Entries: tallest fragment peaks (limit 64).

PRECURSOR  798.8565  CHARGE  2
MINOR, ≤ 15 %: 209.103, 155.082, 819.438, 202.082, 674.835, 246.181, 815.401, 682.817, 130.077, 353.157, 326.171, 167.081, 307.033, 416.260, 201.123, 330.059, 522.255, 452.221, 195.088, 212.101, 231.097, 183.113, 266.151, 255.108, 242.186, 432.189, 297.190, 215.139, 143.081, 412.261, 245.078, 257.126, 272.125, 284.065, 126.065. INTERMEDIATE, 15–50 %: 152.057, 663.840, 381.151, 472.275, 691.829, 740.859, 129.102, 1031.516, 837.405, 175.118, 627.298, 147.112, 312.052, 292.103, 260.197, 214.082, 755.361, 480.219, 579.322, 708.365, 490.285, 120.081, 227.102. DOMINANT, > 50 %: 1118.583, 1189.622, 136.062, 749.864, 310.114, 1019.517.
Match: DGHAVS[Phospho]IEEYLQR (99%)
Modifications: phosphorylation on S6
Formula: C65H102N19O26P
Monoisotopic mass: 1595.6981 Da
Bond coverage: 8 of 12
Precursor neutral mass: 1595.698 Da
Residues whose order the peaks leave open: D1-H3, S6-I7, L11-Q12
Fragment matches: 175.118 y1, 416.260 y3, 579.322 y4, 708.365 y5, 837.405 y6, 310.114 b3, 381.151 b4, 480.219 b5, 1019.517 y8-H3PO4, 1118.583 y9-H3PO4, 1189.622 y10-H3PO4, 663.840 y11-H3PO4++, 292.103 b3-H2O, 353.157 a4, 452.221 a5, 749.864 precursor-H3PO4++, 195.088 int(GH), 209.103 int(HA)

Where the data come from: In terms of species, the sample is from Homo sapiens. The proteins were cleaved with trypsin. Spectrometer: Q Exactive Plus.